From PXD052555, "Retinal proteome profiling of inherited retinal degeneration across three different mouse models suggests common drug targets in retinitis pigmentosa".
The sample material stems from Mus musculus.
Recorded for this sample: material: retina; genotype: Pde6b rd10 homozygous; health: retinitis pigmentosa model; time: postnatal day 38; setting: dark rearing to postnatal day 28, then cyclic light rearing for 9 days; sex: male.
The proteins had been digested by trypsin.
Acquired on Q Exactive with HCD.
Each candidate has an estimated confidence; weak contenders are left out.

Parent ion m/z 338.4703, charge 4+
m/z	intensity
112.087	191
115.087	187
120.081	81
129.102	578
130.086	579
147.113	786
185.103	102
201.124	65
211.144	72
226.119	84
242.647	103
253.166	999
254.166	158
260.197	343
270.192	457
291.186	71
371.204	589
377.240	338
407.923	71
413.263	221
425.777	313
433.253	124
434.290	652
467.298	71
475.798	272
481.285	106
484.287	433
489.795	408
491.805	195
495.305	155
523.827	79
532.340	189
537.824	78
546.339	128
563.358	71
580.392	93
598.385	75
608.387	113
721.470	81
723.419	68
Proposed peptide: LRVDIRPQLLK (99%)
Modifications: none
Mass error: +1.0 ppm
Matched intensity: 81%
Backbone bonds with an ion: 8 of 10
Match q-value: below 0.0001
From protein: Heterochromatin protein 1-binding protein 3 (Hp1bp3, Q3TEA8)
Position in protein: 292-302
Species: Mus musculus
Precursor neutral mass: 1349.852 Da
Order not shown by the fragments: I5-R6, P7-Q8
Interpreted peaks:
mz,ion
112.087,R-NH3 immonium
129.102,y1-H2O
130.086,y1-NH3
147.113,y1
226.119,int PQ
242.647,b4²⁺
253.166,b2-NH3
260.197,y2
270.192,b2
291.186,y5-NH3²⁺
371.204,int RVD
377.240,b6²⁺
413.263,y10³⁺
425.777,y7-NH3²⁺
434.290,y7²⁺
481.285,b8-NH3²⁺
484.287,b4
489.795,b8²⁺
491.805,y8²⁺
495.305,int IRPQ
537.824,b9-NH3²⁺
546.339,b9²⁺
598.385,y5